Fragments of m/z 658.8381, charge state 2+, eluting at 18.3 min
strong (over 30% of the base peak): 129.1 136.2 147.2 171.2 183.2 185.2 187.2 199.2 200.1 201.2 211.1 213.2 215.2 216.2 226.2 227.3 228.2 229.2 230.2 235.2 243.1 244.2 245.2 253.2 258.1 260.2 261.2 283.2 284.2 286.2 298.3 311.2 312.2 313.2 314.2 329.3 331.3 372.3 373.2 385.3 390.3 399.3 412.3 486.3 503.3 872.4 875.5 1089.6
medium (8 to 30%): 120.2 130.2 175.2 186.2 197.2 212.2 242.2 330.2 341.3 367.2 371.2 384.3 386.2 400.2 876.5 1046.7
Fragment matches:
147.2	y1+
261.2	y2+
390.3	y3+
503.3	y4+
875.5	y7+
1089.6	y9+
228.2	b2+
329.3	b3+
129.1	y1-H2O+
211.1	b2-NH3+
311.2	b3-H2O+
876.5	y7+ isotope
ID: INTLNEELENK
Confidence: 99%
Not ruled out: none close
Modifications: none
Calculated mass: 1315.6620 Da
Intensity explained: 23%
Bond coverage: 7 of 10
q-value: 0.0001
Species: Apis mellifera
Neutral mass: 1315.662 Da
Order taken from the database: I1-N2, N5-E7

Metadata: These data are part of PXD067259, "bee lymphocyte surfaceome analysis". organism=Apis mellifera. Hemolymph hemocytes pelleted, washed with EDTA-DPBS or EDTA-ABC, cell-surface shaving with trypsin 1 h at 37°C, supernatant further digested 16 h, Omix tip cleanup; nano LC (uPAC column) on Orbitrap Exploris 240, 60 min DDA shotgun. The protease here was trypsin. MS2 spectra: HCD, acquired on Orbitrap Exploris 240. Fragments were measured at unit resolution, so match them within 0.5 m/z.